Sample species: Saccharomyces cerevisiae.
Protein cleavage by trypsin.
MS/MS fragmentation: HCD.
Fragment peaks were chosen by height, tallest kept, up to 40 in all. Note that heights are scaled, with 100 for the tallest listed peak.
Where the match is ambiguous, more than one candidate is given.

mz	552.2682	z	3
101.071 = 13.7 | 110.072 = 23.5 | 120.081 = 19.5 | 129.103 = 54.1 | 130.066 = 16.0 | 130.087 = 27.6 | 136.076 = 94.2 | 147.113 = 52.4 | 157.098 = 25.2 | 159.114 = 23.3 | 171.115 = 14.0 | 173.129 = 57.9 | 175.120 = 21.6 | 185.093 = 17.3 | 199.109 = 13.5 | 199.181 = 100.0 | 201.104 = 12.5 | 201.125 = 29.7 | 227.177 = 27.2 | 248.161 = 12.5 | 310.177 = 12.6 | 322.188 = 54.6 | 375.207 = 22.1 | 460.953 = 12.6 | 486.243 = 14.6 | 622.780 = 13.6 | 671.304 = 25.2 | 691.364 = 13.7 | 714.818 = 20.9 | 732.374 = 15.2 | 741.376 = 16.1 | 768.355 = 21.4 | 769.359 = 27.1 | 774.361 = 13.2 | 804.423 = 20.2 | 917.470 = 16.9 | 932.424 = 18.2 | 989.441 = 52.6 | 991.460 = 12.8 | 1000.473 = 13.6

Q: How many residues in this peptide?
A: 14 residues.

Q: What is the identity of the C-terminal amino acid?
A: Lysine, symbol K.

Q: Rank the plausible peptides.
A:
- LISPEDMQTHQPMK 90%

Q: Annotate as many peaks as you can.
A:
147.113 → y1
375.207 → y3
741.376 → y6
1000.473 → y8
622.780 → y10^2+
671.304 → y11^2+
714.818 → y12^2+
227.177 → b2
129.103 → y1-H2O
130.087 → y1-NH3
486.243 → y4-NH3
768.355 → b7-H2O
199.181 → a2
101.071 → immonium Q
110.072 → immonium H

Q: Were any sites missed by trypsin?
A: None were missed.

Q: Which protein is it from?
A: Mitochondrial RNA-splicing protein MRS4 (MRS4, P23500), residues 109 to 122.

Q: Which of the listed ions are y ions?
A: y1, y3, y6, y8, y10, y11 and y12.

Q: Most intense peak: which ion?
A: Ion a2 is the peak at m/z 199.181: the first 2 residues (LI), charge 1+, minus CO.